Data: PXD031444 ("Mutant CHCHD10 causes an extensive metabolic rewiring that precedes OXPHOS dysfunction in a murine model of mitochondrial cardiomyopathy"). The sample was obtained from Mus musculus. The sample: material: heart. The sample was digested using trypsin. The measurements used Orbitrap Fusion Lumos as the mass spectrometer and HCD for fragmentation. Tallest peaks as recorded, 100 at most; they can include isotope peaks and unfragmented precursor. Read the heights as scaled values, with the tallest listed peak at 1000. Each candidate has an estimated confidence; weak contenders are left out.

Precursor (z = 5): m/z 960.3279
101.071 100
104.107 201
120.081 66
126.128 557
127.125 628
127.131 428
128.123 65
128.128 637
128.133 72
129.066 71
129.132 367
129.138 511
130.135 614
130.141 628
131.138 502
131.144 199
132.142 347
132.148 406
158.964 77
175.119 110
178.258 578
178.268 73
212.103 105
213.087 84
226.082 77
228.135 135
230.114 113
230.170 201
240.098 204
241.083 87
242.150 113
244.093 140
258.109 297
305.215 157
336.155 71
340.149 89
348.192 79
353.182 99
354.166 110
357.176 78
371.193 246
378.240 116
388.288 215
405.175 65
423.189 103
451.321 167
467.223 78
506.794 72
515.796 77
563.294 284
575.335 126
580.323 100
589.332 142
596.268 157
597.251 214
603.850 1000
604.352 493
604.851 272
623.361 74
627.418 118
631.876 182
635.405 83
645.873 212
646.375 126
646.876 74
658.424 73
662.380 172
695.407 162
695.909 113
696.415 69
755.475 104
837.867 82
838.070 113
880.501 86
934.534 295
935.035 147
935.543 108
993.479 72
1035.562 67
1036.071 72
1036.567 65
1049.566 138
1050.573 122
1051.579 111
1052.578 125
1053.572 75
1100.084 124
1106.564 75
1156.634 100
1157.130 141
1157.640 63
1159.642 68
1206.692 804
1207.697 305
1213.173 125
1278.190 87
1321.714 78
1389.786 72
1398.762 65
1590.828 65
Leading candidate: QELNEPPK[TMTpro]QSTSFLVLQEILESDGK[TMTpro]GDPNK[TMTpro]PSGFR
Probability: 0.90
PTMs: a TMTpro tag on K8, a TMTpro tag on K25 and a TMTpro tag on K30 | Elemental formula: C194[13C]21H345N49[15N]6O67 | Error: +4.7 ppm | Bonds covered: 11 of 34 | Protein's organism: Mus musculus | Precursor neutral mass: 4796.603 Da | Order not shown by the fragments: Q1-E2, N4-E18, S22-D23, G24-G26, P28-K30, P31-F34
Annotated peaks: y1 175.119 | y5 563.294 | y8 1206.692 | y8++ 603.850 | y9 1321.714 | y12++ 934.534 | y12+++ 623.361 | y14++ 1035.562 | y15++ 1100.084 | y16++ 1156.634 | y17++ 1213.173 | b2 258.109 | b3 371.193 | b26+++ 1159.642 | b2-H2O 240.098 | b2-NH3 241.083 | b3-H2O 353.182 | b3-NH3 354.166 | b4-H2O 467.223 | b5-H2O 596.268 | b5-NH3 597.251 | b16-H2O++ 1049.566 | a1 101.071 | a2 230.114 | internal PN 212.103 | internal DP 213.087 | internal NE-H2O 226.082 | internal LN 228.135 | internal LQ 242.150 | internal NE 244.093 | internal TSF 336.155 | internal SFL 348.192 | internal ELN 357.176 | internal STSF 423.189 | internal PPK[TMTpro] 627.418 | internal PK[TMTpro]Q 658.424 | internal DGK[TMTpro]G 662.380 | internal PPK[TMTpro]Q 755.475 | imm(F) 120.081 | tag ion 305.215 | reporter 126.128 | reporter 127.125 | reporter 127.131 | reporter 128.123 | reporter 128.128 | reporter 128.133 | reporter 129.132 | reporter 129.138 | reporter 130.135 | reporter 130.141 | reporter 131.138 | reporter 131.144 | reporter 132.142 | reporter 132.148 | y8++ iso1 604.352 | y8++ iso2 604.851 | y12++ iso1 935.035 | y12++ iso2 935.543 | y14++ iso1 1036.071 | y14++ iso2 1036.567 | y16++ iso1 1157.130 | y16++ iso2 1157.640 | y8 iso1 1207.697